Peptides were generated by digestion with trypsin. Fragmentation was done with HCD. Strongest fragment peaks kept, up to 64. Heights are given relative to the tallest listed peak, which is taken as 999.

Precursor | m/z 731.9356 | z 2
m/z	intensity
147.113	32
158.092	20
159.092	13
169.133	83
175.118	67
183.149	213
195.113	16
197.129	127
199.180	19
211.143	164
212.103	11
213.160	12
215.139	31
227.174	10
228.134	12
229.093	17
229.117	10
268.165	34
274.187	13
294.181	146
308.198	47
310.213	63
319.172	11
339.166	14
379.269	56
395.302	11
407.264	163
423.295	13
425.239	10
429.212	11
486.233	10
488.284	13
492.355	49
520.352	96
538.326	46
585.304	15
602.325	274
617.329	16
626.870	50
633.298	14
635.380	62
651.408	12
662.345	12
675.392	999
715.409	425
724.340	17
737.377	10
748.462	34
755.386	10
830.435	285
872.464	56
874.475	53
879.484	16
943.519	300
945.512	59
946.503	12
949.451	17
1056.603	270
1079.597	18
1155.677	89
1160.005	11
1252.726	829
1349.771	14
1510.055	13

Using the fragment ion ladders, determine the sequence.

The precursor sits at m/z 731.9356 with charge 2+, so the neutral mass is 1461.857 Da.

y ladder as read from the C-terminus, with water plus a proton (19.018) as the base:
y1 175.118: +156.100 = R
y3 319.172: +144.054 = a mass that would fit G + S
y? 602.325: +283.153 = a gap, not read here
y? 715.409: +113.084 = L/I
y? 830.435: +115.026 = D
y? 943.519: +113.084 = L/I
y? 1056.603: +113.084 = L/I
y? 1155.677: +99.074 = V
y? 1252.726: +97.049 = P
y? 1349.771: +97.045 = P
Last y -> MH+ (whole peptide): 113.09 = L/I

b series read N-terminus first; origin at a proton (1.007):
b2 211.143: +210.136 = a mass that would fit L/I + P
b3 308.198: +97.055 = P
b4 407.264: +99.066 = V
b5 520.352: +113.088 = L/I
b7 748.462: +228.110 = a mass that would fit D + L/I, or E + V, or M + P

What the steps support is LPPVLLDL<gap 283.153><gap 144.054>R; they leave the rest open. Read L as L or I.

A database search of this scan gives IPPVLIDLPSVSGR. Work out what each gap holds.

- PSV: calculated 283.153, observed 283.153
- SG: calculated 144.053, observed 144.054
The peptide's calculated mass is 1461.856 Da.

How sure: 99%
Assigned peaks: {"675.392": "y13 2+", "1252.726": "y12", "715.409": "y7", "943.519": "y9", "830.435": "y8", "602.325": "y6", "1056.603": "y10", "183.149": "a2", "211.143": "b2", "407.264": "b4", "294.181": "PPV internal", "197.129": "PV internal", "520.352": "b5", "1155.677": "y11", "169.133": "PV-CO internal", "175.118": "y1", "310.213": "PVL internal", "635.380": "PPVLID internal", "379.269": "a4", "626.870": "y12 2+", "492.355": "a5", "308.198": "b3", "538.326": "PVLID internal", "748.462": "b7", "158.092": "y1-NH3", "199.180": "LI-CO internal", "195.113": "PP internal", "585.304": "y6-NH3", "1349.771": "y13", "423.295": "PVLI internal", "213.160": "VL internal", "651.408": "PVLIDL internal", "319.172": "y3", "229.117": "ID internal", "227.174": "LI internal"}